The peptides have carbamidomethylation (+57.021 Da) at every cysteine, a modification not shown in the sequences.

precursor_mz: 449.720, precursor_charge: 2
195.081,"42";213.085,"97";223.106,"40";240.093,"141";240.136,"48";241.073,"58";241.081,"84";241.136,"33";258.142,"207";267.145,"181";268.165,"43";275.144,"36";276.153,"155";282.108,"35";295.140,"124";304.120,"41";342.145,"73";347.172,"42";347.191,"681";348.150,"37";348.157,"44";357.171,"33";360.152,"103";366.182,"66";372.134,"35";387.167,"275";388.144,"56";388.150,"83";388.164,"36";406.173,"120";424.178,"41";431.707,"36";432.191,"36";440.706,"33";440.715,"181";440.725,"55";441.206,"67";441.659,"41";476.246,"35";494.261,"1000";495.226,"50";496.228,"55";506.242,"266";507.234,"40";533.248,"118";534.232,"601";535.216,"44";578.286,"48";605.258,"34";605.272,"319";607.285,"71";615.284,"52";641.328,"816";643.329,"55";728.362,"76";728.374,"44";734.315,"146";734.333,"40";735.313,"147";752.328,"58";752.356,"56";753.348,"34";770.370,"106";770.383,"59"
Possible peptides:
- QEFFAEK (99%)
Monoisotopic mass: 897.4232 Da; Explained intensity: 65%; Bonds covered: 6 of 6; From protein: Dihydrolipoyl dehydrogenase (NEF87_001197, A0ABY6HN38); Protein positions: 282-288; Taxon: Candidatus Lokiarchaeum; Precursor neutral mass: 897.425 Da
Explained peaks:
| m/z | ion |
|---|---|
| 276.153 | y2 |
| 347.191 | y3 |
| 494.261 | y4 |
| 641.328 | y5 |
| 770.370 | y6 |
| 752.328 | b6 |
| 258.142 | y2-H2O |
| 476.246 | y4-H2O |
| 752.356 | y6-H2O |
| 753.348 | y6-NH3 |
| 241.081 | b2-NH3 |
| 387.167 | b3-H2O |
| 388.150 | b3-NH3 |
| 534.232 | b4-H2O |
| 535.216 | b4-NH3 |
| 605.272 | b5-H2O |
| 734.315 | b6-H2O |
| 440.715 | prec-H2O^2 |
| 441.206 | prec-NH3^2 |
| 348.157 | int. FAE |
| 366.182 | int. FFA |
| 495.226 | int. EFFA |

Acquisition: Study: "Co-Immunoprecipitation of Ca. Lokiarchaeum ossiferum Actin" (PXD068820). The sample was prepared from Candidatus Lokiarchaeum ossiferum. Sample details: material: formaldehyde-crosslinked cell lysate; treatment: anti-Lokiactin antibody pull-down; extract: immunoprecipitation, on-bead digest. The peptides result from digestion with trypsin. These spectra were measured on timsTOF HT.